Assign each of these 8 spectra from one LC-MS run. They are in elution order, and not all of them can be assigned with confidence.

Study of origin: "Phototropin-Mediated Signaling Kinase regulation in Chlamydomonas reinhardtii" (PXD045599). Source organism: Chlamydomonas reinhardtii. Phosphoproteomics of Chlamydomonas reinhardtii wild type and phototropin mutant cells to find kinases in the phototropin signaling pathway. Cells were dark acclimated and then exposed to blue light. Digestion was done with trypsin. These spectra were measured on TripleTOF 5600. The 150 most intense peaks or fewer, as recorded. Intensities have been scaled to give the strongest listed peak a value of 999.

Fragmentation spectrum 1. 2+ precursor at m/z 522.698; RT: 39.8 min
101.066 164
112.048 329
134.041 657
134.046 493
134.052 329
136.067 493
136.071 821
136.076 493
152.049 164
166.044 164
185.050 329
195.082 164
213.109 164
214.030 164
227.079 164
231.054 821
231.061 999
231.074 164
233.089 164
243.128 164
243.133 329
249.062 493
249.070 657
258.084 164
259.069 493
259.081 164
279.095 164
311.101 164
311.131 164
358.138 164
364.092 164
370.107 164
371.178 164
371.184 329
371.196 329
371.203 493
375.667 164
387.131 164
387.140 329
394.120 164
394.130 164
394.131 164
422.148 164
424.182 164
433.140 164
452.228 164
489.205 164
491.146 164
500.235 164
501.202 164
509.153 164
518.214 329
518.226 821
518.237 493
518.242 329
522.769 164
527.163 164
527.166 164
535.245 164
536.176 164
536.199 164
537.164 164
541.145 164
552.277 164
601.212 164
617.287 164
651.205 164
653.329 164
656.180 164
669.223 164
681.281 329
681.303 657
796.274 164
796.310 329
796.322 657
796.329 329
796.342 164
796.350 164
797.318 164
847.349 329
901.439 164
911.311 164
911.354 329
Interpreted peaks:
ion	m/z
y1 +D	134.046
y2 +D	249.070
y3 +D	364.092
y4 +Y	527.163
b2 +LE	243.133
b3 +Q	371.196
b4 +M[Oxidation]	518.226
b5 +Y	681.281
b6 +D	796.322
b7 +D	911.354
y2-H2O	231.061
y4-H2O	509.153
y5-H2O	656.180
b4-NH3	501.202
b7-CH4SO	847.349
immonium Y	136.076
Putative peptide: LEQM[Oxidation]YDDD (confidence 99%)

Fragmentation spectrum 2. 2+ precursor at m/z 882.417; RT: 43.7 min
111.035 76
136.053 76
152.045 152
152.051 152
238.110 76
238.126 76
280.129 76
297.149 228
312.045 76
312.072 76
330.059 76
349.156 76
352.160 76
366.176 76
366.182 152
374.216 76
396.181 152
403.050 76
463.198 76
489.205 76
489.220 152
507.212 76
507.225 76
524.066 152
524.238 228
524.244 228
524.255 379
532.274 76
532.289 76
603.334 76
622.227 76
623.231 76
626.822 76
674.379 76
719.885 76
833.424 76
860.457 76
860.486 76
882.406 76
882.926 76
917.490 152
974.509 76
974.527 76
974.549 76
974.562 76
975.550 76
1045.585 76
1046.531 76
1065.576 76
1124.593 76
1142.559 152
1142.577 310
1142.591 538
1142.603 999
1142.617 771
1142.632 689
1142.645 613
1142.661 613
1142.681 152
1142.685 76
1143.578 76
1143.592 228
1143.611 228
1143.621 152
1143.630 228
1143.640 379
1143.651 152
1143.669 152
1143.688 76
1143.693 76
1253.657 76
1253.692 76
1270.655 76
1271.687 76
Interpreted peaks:
ion	m/z
y4	374.216
y6 +SA	532.289
y7 +A	603.334
y10 +SVA	860.457
y11 +G	917.490
y12 +G	974.509
y14 +PA	1142.591
y15 +Q	1270.655
y17(2+) +PA	719.885
b6	622.227
y14-H2O	1124.593
y15-H2O(2+)	626.822
b5-H3PO4	396.181
b6-H3PO4	524.244
p-H3PO4(2+)	833.424
Putative peptide: TGS[Phospho]PAQPAGGSVAASAGAAR (confidence 60%) or T[Phospho]GSPAQPAGGSVAASAGAAR (confidence 30%)

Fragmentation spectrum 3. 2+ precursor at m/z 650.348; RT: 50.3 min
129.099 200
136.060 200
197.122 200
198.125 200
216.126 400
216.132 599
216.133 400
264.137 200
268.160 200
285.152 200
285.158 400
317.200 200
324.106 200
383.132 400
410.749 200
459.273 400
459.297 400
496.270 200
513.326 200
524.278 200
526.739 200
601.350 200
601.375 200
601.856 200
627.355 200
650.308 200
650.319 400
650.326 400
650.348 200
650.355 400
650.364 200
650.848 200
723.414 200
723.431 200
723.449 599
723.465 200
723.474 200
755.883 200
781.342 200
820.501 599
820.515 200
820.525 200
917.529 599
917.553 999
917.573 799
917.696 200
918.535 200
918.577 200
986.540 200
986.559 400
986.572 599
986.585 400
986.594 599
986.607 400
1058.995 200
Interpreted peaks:
ion	m/z
y7	723.449
y8 +P	820.501
y8(2+)	410.749
y9 +P	917.553
b2 +SK	216.133
b3 +S[Phospho]	383.132
y10-H3PO4	986.572
b2-H2O	198.125
b3-H3PO4	285.152
p-H3PO4(2+)	601.350
p-H3PO4(2+) 13C	601.856
Putative peptide: SKS[Phospho]PPPLPVAAR (confidence 90%)

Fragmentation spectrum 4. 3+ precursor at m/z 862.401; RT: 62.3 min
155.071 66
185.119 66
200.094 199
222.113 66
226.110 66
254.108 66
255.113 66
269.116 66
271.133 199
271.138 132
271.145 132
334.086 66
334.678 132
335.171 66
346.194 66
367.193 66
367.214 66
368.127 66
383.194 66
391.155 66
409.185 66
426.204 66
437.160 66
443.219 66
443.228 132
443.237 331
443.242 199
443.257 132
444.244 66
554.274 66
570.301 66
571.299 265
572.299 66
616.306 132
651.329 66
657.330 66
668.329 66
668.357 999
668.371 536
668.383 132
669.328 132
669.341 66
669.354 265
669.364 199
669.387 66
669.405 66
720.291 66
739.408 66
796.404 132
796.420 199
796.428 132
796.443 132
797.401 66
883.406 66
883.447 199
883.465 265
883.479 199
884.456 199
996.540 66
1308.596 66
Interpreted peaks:
ion	m/z
y5	443.237
y7 +GA	571.299
y8 +P	668.357
y8(2+)	334.678
y10 +GA	796.404
y11 +S	883.447
y12 +L	996.540
y19(2+)	883.406
b3 +AQA	271.138
b6 +LAD	570.301
b7 +S	657.330
y5-NH3	426.204
y7-NH3	554.274
y8-NH3	651.329
b4-NH3	367.193
y5 13C	444.244
y7 13C	572.299
y11 13C	884.456
Putative peptide: AQALADSYGM[Oxidation]VDS[Phospho]PSLSGAPGAPGGGR (confidence 60%) or AQALADSY[Phospho]GM[Oxidation]VDSPSLSGAPGAPGGGR (confidence 15%) or AQALADSYGM[Oxidation]VDSPS[Phospho]LSGAPGAPGGGR (confidence 15%)

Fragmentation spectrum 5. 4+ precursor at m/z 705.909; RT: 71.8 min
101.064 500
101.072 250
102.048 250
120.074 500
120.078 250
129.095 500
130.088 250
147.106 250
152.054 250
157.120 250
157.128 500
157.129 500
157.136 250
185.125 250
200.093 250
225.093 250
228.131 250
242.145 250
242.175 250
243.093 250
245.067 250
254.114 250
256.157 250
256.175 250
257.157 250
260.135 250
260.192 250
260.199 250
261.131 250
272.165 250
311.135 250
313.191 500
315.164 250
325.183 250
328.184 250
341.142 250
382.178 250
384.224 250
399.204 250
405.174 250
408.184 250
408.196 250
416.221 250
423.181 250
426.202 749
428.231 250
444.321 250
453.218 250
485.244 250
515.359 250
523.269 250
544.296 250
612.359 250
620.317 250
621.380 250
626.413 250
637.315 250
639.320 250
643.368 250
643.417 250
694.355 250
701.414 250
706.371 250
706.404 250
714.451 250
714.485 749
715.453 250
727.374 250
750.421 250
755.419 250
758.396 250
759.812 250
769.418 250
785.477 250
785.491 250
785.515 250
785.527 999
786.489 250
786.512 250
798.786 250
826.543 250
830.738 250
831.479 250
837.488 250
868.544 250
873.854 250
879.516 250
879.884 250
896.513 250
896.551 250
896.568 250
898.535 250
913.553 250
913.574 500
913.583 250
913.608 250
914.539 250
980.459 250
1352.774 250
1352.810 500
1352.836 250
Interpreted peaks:
ion	m/z
y2 +LK	260.199
y4 +AL	444.321
y5 +A	515.359
y6 +Q	643.417
y7 +A	714.451
y8 +A	785.491
y9 +Q	913.553
y13	1352.774
y22(3+)	798.786
b3 +ALQ	313.191
b21(3+)	769.418
y1-NH3	130.088
a2	157.136
immonium Q	101.072
y8 13C	786.489
Putative peptide: ALQNTVLKTWQGKPENVQAAQAALLK (confidence 90%)

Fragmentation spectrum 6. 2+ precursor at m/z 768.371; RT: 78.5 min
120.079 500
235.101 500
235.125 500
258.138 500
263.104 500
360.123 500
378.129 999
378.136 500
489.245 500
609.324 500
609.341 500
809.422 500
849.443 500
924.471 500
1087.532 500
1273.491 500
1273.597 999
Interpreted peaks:
ion	m/z
y5	609.324
y8 +DSL	924.471
y9 +Y	1087.532
y11 +DA	1273.597
b2 +DF	263.104
b3 +D	378.129
b3-H2O	360.123
immonium F	120.079
Putative peptide: DFDAYDSLYGLEK (confidence 90%)

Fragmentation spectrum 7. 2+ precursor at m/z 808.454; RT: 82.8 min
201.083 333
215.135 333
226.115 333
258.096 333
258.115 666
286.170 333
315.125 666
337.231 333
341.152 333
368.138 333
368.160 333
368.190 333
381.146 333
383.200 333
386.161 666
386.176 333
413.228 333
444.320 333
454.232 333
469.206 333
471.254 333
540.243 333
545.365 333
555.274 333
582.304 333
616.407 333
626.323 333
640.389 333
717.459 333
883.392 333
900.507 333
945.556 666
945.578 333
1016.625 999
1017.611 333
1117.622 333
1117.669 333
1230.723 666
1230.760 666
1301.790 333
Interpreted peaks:
ion	m/z
y4	444.320
y5 +T	545.365
y6 +A	616.407
y7 +T	717.459
y9 +VE	945.556
y12 +LTA	1230.723
y13 +A	1301.790
b4	315.125
b5 +A	386.161
b5-H2O	368.160
Putative peptide: GGEAALTAVETATLLAK (confidence 90%)

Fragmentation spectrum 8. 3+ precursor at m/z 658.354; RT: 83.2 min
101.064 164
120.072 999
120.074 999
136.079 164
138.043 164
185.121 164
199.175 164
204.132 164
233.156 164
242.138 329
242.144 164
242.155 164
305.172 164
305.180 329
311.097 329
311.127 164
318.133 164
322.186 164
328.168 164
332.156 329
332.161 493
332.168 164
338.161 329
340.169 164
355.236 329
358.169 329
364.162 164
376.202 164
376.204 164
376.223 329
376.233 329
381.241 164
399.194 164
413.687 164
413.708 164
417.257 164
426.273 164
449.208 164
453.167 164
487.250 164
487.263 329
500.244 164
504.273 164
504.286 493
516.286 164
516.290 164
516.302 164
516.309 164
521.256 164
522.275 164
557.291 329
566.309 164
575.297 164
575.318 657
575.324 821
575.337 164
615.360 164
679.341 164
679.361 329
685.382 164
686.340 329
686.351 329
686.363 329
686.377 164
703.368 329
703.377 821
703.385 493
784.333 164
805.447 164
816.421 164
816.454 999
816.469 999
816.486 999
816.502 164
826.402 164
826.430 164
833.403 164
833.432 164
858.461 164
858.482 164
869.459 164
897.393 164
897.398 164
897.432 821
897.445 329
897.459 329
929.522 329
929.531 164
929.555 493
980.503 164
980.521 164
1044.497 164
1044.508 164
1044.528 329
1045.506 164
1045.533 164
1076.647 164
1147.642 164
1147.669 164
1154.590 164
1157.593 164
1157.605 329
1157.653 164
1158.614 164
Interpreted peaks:
ion	m/z
y2 +GK	204.132
y3 +T	305.180
y4 +A	376.223
y5 +Q	504.273
y6 +A	575.318
y7 +Q	703.377
y8 +L	816.454
y9 +I	929.531
y11 +AF	1147.642
b3 +LAM[Oxidation]	332.161
b5 +IA	516.286
b6 +Y	679.341
b8 +M[Oxidation]A	897.432
b9 +F	1044.497
y5-NH3	487.250
y6-H2O	557.291
y7-NH3	686.351
internal ILQ	355.236
internal QATG	358.169
internal QAQA	399.194
b9 13C	1045.506
Putative peptide: LAM[Oxidation]IAYM[Oxidation]AFILQAQATGK (confidence 99%)